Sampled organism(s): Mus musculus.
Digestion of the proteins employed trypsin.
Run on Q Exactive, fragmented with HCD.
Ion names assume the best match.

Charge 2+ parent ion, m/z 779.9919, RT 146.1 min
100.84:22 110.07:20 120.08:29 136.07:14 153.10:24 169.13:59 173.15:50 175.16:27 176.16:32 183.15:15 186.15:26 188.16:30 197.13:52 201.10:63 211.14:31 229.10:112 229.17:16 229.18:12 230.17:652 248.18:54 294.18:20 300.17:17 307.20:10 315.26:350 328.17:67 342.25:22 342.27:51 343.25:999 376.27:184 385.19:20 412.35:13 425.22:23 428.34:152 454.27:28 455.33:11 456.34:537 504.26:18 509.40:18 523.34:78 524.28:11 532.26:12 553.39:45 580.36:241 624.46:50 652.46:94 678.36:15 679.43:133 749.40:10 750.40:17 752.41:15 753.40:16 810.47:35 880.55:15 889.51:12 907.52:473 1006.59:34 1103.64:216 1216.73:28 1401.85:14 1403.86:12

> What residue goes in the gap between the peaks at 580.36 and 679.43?
The two peaks differ by 99.07; this matches valine (V), residue mass 99.07.

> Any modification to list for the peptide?
Yes, namely a TMT 6/10/11-plex tag on the N-terminus and a TMT 6/10/11-plex tag on K10.

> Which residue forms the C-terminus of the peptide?
Lysine [K].

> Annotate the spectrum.
- 376.27: y1
- 523.34: y2
- 580.36: y3
- 679.43: y4
- 810.47: y5
- 907.52: y6
- 454.27: y6++
- 1006.59: y7
- 1103.64: y8
- 1216.73: y9
- 343.25: b1
- 456.34: b2
- 553.39: b3
- 652.46: b4
- 880.55: b6
- 315.26: a1
- 428.34: a2
- 624.46: a4
- 169.13: internal PV-CO
- 183.15: internal IP-CO
- 197.13: internal PV
- 201.10: internal PM-CO
- 211.14: internal IP
- 229.10: internal PM
- 294.18: internal PVP
- 328.17: internal VPM
- 385.19: internal PMVG
- 425.22: internal PVPM
- 524.28: internal PVPMV
- 532.26: internal PMVGF
- 120.08: imm. F
- 230.17: cleaved tag

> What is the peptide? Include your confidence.
[TMT6plex]-LIPVPMVGFK[TMT6plex] [0.99]

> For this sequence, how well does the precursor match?
With a calculated m/z of 779.9934, the error comes to -1.9 ppm.

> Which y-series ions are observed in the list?
y1, y2, y3, y4, y5, y6, y7, y8 and y9.

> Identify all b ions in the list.
b1, b2, b3, b4 and b6.

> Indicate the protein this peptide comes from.
Nuclear pore complex protein Nup54 (Nup54, Q8BTS4), residues 325 to 334.